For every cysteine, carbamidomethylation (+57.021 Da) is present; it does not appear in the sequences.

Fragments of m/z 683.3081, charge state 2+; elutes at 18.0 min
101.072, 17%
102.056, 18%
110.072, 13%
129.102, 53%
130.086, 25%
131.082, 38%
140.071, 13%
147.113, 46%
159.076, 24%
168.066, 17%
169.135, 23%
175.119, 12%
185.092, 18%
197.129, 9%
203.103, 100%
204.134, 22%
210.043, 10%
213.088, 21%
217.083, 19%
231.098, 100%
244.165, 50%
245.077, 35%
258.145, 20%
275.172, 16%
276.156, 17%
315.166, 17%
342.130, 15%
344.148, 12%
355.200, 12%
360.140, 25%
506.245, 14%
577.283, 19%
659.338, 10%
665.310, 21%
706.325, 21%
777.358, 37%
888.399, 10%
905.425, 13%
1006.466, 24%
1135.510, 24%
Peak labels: b2 at 231.10; a2 at 203.10; y1-H2O at 129.10; y1 at 147.11; y7 at 777.36; y1-NH3 at 130.09; b3 at 360.14; y9 at 1006.47; y10 at 1135.51; y6 at 706.33; b2-H2O at 213.09; y2-H2O at 258.15; y5 at 577.28; Imm-E at 102.06; y2 at 276.16; Imm-Q at 101.07; b3-H2O at 342.13; y4 at 506.25; y8 at 905.43; y8-NH3 at 888.40
Peptide: TEETQAEATEEK 99%
Modified residues: none
Backbone bonds with an ion: 9 of 11
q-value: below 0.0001
Organism: Caenorhabditis elegans
Measured neutral mass: 1364.602 Da
Order not fixed by the main ion series: T1-E2, T9-E10

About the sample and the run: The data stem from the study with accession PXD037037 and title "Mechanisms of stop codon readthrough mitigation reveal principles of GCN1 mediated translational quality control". Organisms in this study: Caenorhabditis elegans and Homo sapiens. Digestion enzyme: trypsin. Mass spectrometer: Q Exactive HF. Fragmentation method: HCD.